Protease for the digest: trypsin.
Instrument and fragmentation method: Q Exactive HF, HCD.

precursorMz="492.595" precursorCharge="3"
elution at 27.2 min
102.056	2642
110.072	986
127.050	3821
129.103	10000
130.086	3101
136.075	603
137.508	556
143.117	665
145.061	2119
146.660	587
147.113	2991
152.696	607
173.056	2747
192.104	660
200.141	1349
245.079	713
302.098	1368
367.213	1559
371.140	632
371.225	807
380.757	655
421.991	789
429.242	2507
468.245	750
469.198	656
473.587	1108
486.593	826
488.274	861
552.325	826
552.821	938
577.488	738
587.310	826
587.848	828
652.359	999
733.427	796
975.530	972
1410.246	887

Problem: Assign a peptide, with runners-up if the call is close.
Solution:
1. GDEAKLEIRDTTK, almost certain, 99%

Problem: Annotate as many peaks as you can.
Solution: 147.113: y1, 733.427: y6, 367.213: y6^2, 975.530: y8, 488.274: y8^2, 552.325: y9^2, 587.848: y10^2, 652.359: y11^2, 473.587: y12^3, 173.056: b2, 302.098: b3, 129.103: y1-18, 130.086: y1-17, 145.061: a2, 486.593: p-18^3, 102.056: imm. E